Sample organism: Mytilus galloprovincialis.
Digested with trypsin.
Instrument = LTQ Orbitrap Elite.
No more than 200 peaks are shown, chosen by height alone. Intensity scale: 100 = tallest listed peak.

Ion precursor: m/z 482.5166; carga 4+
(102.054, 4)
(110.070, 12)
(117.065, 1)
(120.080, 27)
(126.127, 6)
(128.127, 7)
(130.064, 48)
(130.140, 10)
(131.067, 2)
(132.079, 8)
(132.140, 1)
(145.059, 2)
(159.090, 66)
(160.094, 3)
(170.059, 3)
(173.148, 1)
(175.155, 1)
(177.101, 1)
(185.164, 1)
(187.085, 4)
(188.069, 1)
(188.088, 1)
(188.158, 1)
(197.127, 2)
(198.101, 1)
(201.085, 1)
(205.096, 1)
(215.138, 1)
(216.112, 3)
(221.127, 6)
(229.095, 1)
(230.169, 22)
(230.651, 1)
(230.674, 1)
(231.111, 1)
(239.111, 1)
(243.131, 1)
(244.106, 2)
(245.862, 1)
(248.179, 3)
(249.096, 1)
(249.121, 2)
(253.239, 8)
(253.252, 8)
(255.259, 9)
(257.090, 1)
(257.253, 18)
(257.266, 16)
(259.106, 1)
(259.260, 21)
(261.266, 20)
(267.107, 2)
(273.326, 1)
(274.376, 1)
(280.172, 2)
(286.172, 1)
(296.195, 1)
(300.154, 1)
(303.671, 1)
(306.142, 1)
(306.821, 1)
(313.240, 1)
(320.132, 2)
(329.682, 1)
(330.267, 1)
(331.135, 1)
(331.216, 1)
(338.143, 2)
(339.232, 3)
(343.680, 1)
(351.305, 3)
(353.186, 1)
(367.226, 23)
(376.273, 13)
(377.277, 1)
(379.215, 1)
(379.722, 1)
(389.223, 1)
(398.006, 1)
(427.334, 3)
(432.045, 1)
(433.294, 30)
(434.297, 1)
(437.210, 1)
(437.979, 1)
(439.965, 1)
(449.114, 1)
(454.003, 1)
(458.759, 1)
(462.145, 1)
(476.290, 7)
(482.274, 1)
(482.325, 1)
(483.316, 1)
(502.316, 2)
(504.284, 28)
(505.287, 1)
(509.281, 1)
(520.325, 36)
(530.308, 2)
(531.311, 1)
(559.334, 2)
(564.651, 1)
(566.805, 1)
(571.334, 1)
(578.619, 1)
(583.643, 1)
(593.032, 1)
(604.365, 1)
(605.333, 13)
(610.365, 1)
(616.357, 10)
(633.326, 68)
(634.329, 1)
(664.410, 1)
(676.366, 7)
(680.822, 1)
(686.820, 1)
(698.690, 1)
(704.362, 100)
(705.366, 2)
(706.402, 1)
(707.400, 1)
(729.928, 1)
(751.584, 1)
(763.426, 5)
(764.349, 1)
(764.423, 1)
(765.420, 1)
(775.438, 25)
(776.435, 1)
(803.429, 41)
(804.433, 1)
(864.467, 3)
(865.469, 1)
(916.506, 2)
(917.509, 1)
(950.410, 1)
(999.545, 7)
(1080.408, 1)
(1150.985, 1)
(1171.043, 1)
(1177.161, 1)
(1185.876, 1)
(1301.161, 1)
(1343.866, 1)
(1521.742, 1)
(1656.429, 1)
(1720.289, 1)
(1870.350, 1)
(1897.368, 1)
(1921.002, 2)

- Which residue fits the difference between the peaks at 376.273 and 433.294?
  Taking the difference yields 57.021, in agreement with glycine (G), residue mass 57.021.

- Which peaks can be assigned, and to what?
  y1 +K[TMT6plex] = 376.273, y2 +G = 433.294, y3 +S = 520.325, y4 +W = 706.402, y5 +G = 763.426, b1 +[TMT6plex]-H = 367.226, b2 +H = 504.284, b3 +E = 633.326, b4 +A = 704.362, b5 +V = 803.429, b6 +I = 916.506, b6++ = 458.759, b7++ +T = 509.281, y3-H2O = 502.316, b4-H2O++ = 343.680, b7-H2O = 999.545, a1 = 339.232, a2 = 476.290, a3 = 605.333, a4 = 676.366, a5 = 775.438, internal SG-CO = 117.065, internal SG = 145.059, internal FG-CO = 177.101, internal IT-H2O = 197.127, internal EA = 201.085, internal FG = 205.096, internal IT = 215.138, internal GW-CO = 216.112, internal TF-CO = 221.127, internal TF-H2O = 231.111, internal HE-CO = 239.111, internal GW = 244.106, internal HE-H2O = 249.096, internal TF = 249.121, internal HE = 267.107, internal EAV = 300.154, internal TFG = 306.142, internal HEA-H2O = 320.132, internal GWS = 331.135, internal HEA = 338.143, internal HEAV = 437.210, immonium E = 102.054, immonium H = 110.070, immonium F = 120.080, immonium W = 159.090, tag ion = 230.169, reporter = 126.127, reporter = 128.127, reporter = 130.140, immonium W M+1 = 160.094, y1 M+1 = 377.277, y2 M+1 = 434.297, b2 M+1 = 505.287, b3 M+1 = 634.329, b4 M+1 = 705.366, y4 M+1 = 707.400, y5 M+1 = 764.423, a5 M+1 = 776.435, b5 M+1 = 804.433, b6 M+1 = 917.509

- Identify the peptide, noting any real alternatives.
  [TMT6plex]-HHEAVITFGWSGK[TMT6plex]
Posterior probability: 0.99

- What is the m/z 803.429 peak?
  What appears at m/z 803.429 is b5, namely the first 5 residues (HHEAV), charge 1+.

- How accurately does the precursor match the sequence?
  theoretical_mz=482.5202; error=-7.5 ppm.

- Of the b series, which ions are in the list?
  b1, b2, b3, b4, b5, b6 and b7.